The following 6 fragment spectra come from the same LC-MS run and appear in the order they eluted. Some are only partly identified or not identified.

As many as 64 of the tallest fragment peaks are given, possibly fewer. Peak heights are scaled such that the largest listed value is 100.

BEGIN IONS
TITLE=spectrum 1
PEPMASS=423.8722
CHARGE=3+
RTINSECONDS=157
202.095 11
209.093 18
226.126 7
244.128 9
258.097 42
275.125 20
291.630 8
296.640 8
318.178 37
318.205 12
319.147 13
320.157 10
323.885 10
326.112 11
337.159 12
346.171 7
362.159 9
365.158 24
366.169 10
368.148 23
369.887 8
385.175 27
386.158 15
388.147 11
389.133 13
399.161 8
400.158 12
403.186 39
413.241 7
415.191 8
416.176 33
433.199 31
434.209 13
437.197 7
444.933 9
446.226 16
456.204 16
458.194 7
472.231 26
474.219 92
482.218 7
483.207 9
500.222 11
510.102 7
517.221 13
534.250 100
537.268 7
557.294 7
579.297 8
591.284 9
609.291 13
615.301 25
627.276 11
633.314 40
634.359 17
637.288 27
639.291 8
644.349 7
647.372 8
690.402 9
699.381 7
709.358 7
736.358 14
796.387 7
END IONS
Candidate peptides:
  HHQAYVTN[Deamidated]GNK | 95%
Marked peaks: 318.178 y3 +GNK; 433.199 y4 +N[Deamidated]; 534.250 y5 +T; 633.314 y6 +V; 796.387 y7 +Y; 434.209 y8²⁺ +A; 275.125 b2 +HH; 403.186 b3 +Q; 202.095 b3²⁺; 474.219 b4 +A; 637.288 b5 +Y; 319.147 b5²⁺; 736.358 b6 +V; 244.128 y2-NH3; 415.191 y4-H2O; 416.176 y4-NH3; 517.221 y5-NH3; 615.301 y6-H2O; 385.175 b3-H2O; 386.158 b3-NH3; 456.204 b4-H2O; 446.226 a4; 609.291 a5; 337.159 int. HQA; 388.147 int. TN[Deamidated]GN; 500.222 int. HQAY

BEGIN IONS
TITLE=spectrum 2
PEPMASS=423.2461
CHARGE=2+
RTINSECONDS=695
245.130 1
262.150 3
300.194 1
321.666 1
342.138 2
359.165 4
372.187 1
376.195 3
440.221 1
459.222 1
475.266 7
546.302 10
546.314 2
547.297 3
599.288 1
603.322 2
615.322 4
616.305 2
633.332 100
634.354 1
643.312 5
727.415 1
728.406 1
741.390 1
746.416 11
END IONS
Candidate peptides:
  VISAVNSR | 99%
Marked peaks: 262.150 y2 +SR; 376.195 y3 +N; 475.266 y4 +V; 546.302 y5 +A; 633.332 y6 +S; 746.416 y7 +I; 300.194 b3 +VIS; 359.165 y3-NH3; 615.322 y6-H2O; 616.305 y6-NH3; 728.406 y7-H2O; 372.187 int. SAVN

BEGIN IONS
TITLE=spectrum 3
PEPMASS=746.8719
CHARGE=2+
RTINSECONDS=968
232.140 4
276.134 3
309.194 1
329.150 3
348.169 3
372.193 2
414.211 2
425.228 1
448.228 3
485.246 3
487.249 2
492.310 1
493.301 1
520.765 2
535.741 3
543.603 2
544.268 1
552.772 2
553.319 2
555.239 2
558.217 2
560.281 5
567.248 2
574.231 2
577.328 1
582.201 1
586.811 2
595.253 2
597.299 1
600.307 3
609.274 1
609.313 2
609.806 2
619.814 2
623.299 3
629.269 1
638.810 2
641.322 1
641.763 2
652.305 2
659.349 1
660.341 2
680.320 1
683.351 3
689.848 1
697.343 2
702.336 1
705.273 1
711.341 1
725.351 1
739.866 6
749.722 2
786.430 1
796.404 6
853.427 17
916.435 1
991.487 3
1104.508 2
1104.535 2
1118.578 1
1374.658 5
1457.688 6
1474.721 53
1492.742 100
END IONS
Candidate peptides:
  QFINHGHVNVN[Deamidated]GR | 75%
  QFINHGHVN[Deamidated]VNGR | 15%
The peaks do not settle the modification site.
Marked peaks (top candidate): 232.140 y2 +GR; 560.281 y5 +NVN[Deamidated]; 659.349 y6 +V; 796.404 y7 +H; 853.427 y8 +G; 1104.535 y10 +NH; 552.772 y10²⁺; 609.313 y11²⁺ +I; 276.134 b2 +QF; 697.343 b6; 372.193 b3-NH3; 485.246 b4-H2O; 623.299 b5-NH3; 680.320 b6-NH3; 916.435 b8-NH3; 1492.742 parent

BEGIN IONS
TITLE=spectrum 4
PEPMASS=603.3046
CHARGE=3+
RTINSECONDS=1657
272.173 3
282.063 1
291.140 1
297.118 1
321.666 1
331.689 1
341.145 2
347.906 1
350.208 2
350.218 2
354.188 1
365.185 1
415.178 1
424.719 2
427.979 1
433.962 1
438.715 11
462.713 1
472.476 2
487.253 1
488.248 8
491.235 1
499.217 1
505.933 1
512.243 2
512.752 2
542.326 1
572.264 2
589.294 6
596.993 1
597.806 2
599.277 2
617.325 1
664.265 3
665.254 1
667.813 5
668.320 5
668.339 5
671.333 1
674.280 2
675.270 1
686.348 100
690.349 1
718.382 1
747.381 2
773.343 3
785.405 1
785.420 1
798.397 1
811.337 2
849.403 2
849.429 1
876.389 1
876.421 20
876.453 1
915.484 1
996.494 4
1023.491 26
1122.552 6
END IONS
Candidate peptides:
  LVHPDGAGEFVPTSEPR | 99%
Marked peaks: 272.173 y2 +PR; 488.248 y4 +SE; 589.294 y5 +T; 686.348 y6 +P; 785.420 y7 +V; 350.218 b3 +LVH; 690.349 b7; 747.381 b8 +G; 876.421 b9 +E; 438.715 b9²⁺; 1023.491 b10 +F; 512.243 b10²⁺; 1122.552 b11 +V; 572.264 y5-NH3; 668.339 y6-H2O; 365.185 b8-H2O²⁺; 341.145 int. PDGA

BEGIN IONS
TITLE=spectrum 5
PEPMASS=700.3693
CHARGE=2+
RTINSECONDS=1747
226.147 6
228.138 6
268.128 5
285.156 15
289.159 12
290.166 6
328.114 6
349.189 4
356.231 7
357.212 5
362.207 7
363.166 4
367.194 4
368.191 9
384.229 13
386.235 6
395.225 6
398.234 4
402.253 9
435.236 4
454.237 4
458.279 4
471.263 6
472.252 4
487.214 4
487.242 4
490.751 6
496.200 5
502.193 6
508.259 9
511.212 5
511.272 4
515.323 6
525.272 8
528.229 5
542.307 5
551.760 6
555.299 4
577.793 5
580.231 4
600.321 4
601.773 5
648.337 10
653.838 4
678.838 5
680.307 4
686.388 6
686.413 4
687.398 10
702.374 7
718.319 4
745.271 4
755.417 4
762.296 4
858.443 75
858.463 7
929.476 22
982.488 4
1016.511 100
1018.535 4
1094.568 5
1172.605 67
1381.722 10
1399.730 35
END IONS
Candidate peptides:
  NIGVSAGN[Deamidated]GNIIGGR | 95%
Marked peaks: 289.159 y3 +GGR; 402.253 y4 +I; 515.323 y5 +I; 686.388 y7 +GN; 858.443 y9 +GN[Deamidated]; 929.476 y10 +A; 1016.511 y11 +S; 1172.605 y13 +GV; 228.138 b2 +NI; 285.156 b3 +G; 384.229 b4 +V; 471.263 b5 +S; 577.793 y13-H2O²⁺; 268.128 b3-NH3; 367.194 b4-NH3; 454.237 b5-NH3; 525.272 b6-NH3; 1094.568 b12-NH3; 356.231 a4; 1399.730 parent; 357.212 int. IGVS

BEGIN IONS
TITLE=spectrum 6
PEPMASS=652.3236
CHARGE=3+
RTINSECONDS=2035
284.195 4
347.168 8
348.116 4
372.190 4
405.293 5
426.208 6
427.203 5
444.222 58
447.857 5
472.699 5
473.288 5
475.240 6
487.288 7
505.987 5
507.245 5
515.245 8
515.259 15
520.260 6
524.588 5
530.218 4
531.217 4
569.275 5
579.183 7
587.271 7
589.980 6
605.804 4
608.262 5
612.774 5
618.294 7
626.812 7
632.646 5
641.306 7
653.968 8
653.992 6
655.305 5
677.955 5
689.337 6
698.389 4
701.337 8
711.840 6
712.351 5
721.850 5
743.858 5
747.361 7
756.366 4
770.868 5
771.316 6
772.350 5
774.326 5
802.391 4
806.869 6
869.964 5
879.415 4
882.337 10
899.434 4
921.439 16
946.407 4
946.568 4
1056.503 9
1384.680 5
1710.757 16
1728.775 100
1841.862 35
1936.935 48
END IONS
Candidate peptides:
  LLTSGFHNEGPTWAPN[Deamidated]GR | 80%
Marked peaks: 347.168 y3 +N[Deamidated]GR; 444.222 y4 +P; 515.259 y5 +A; 701.337 y6 +W; 802.391 y7 +T; 899.434 y8 +P; 1728.775 y16; 1841.862 y17 +L; 921.439 y17²⁺; 1056.503 b10; 756.366 b14²⁺; 426.208 y4-H2O; 1710.757 y16-H2O; 711.840 b13-H2O²⁺; 747.361 b14-H2O²⁺

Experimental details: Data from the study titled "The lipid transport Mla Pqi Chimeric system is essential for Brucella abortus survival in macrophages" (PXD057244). Sample organism: Brucella abortus. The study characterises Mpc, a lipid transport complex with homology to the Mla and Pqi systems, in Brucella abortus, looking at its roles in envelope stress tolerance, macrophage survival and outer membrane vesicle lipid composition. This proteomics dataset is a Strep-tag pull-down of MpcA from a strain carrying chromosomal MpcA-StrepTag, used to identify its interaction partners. Conditions of this sample: material: cell lysate; extract: Strep-tag affinity pull-down of MpcA (MagStrep XT beads). Proteins were proteolysed with trypsin. Acquisition instrument: timsTOF Pro.